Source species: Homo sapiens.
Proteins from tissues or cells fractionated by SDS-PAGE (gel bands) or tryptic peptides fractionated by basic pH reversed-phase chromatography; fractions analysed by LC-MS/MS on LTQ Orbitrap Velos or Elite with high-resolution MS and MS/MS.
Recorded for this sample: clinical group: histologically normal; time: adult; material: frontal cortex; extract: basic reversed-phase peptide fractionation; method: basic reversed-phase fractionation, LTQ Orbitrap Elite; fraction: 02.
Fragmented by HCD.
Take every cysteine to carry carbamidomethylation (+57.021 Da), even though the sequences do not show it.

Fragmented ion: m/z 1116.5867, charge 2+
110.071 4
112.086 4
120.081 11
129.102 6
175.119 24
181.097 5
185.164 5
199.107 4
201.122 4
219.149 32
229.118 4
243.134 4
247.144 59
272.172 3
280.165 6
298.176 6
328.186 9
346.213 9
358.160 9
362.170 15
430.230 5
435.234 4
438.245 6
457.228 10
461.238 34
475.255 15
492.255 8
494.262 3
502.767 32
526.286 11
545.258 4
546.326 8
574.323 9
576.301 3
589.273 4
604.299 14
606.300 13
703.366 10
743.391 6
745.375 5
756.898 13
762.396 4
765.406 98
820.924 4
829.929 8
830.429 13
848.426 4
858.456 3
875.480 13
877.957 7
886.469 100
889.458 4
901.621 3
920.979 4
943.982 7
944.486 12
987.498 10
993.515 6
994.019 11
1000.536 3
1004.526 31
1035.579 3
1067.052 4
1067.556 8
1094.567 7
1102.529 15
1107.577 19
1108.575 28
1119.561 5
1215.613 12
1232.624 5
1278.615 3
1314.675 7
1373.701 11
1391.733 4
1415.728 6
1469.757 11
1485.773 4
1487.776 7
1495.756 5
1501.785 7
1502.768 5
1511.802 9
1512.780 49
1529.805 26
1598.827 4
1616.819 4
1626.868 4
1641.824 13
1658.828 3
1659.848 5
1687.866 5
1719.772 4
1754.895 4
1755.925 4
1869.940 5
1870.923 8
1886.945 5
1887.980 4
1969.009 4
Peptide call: VFVDLEPTVIDEIRNGPYR, probability 99%
Mods: none | Monoisotopic mass: 2231.1586 Da | Error: +0.1 ppm | Protein: Tubulin alpha-4A chain (TUBA4A, P68366) | Protein's organism: Homo sapiens
Annotation:
y1+: 175.12
y3+: 435.23
y4+: 492.26
y5+: 606.30
y6+: 762.40
y7+: 875.48
y8+: 1004.53
y9+: 1119.56
y13+: 1529.81
y13++: 765.41
y14++: 829.93
y15++: 886.47
y16+: 1886.95
y16++: 943.98
y17++: 993.52
y18++: 1067.05
b2+: 247.14
b3+: 346.21
b4+: 461.24
b5+: 574.32
b6+: 703.37
b9+: 1000.54
b14+: 1626.87
y5-NH3+: 589.27
y6-NH3+: 745.38
y7-NH3+: 858.46
y8-NH3+: 987.50
y9-NH3+: 1102.53
y10-NH3+: 1215.61
y11-NH3+: 1314.68
y12-NH3+: 1415.73
y13-H2O+: 1511.80
y13-NH3+: 1512.78
y13-NH3++: 756.90
y14-NH3+: 1641.82
y14-H2O++: 820.92
y15-NH3+: 1754.90
y15-NH3++: 877.96
y16-NH3+: 1869.94
y17-NH3+: 1969.01
a2+: 219.15
a5+: 546.33
parent-H2O++: 1107.58
internal PT-H2O: 181.10
internal PT: 199.11
internal TV: 201.12
internal DL: 229.12
internal LE: 243.13
internal PTV-H2O: 280.17
internal PTV: 298.18
internal VDL: 328.19
internal DLE: 358.16
internal FVD: 362.17
internal VDLE: 457.23
internal FVDL: 475.26
internal PTVID: 526.29
Imm-R-NH3: 112.09
Imm-F: 120.08
y14++ M+1: 830.43
y16++ M+1: 944.49
y17++ M+1: 994.02
y18++ M+1: 1067.56